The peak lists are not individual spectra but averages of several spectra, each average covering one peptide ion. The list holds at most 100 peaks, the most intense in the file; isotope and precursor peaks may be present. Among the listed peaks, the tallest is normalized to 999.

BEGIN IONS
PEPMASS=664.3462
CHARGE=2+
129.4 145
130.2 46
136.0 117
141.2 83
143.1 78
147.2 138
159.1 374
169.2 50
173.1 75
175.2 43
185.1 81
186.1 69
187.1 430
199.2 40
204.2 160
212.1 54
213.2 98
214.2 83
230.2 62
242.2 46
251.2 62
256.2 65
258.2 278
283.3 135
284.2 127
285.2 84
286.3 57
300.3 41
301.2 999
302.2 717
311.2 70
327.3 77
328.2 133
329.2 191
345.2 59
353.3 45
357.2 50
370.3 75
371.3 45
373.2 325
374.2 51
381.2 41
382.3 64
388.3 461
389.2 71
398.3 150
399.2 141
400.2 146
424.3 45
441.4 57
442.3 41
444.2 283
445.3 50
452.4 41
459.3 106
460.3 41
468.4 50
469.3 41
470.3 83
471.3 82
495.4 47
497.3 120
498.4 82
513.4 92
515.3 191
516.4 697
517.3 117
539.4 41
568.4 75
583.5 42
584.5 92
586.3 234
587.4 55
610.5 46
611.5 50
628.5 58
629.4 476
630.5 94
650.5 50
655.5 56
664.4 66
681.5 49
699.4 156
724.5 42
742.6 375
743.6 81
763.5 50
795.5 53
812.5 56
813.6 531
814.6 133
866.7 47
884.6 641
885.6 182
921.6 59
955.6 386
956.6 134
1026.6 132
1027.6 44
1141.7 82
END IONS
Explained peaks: [(147.2, "y1 +K"), (204.2, "y2 +G"), (301.2, "y3 +P"), (388.3, "y4 +S"), (459.3, "y5 +A"), (516.4, "y6 +G"), (629.4, "y7 +L"), (742.6, "y8 +L"), (813.6, "y9 +A"), (884.6, "y10 +A"), (955.6, "y11 +A"), (1026.6, "y12 +A"), (1141.7, "y13 +D"), (187.1, "b2 +DA"), (373.2, "b4 +DA"), (444.2, "b5 +A"), (515.3, "b6 +A"), (586.3, "b7 +A"), (699.4, "b8 +L"), (812.5, "b9 +L"), (1027.6, "b12 +GAS"), (283.3, "y3-18"), (370.3, "y4-18"), (441.4, "y5-18"), (611.5, "y7-18"), (724.5, "y8-18"), (795.5, "y9-18"), (866.7, "y10-18"), (169.2, "b2-18"), (497.3, "b6-18"), (568.4, "b7-18"), (681.5, "b8-18"), (159.1, "a2"), (345.2, "a4"), (655.5, "prec-18^2"), (374.2, "b4 13C"), (389.2, "y4 13C"), (445.3, "b5 13C"), (460.3, "y5 13C"), (517.3, "y6 13C"), (587.4, "b7 13C"), (630.5, "y7 13C"), (743.6, "y8 13C"), (814.6, "y9 13C"), (885.6, "y10 13C"), (956.6, "y11 13C")]
Matches:
1. DADAAAALLGASPGK - almost certain
Modifications: none | Formula: C56H94N16O21 | Matched intensity: 66% | Backbone bonds with an ion: 13 of 14

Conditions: The origin of the sample is Zea mays. Fragmentation was carried out by HCD. Fragments were measured at unit resolution, so match them within 0.5 m/z.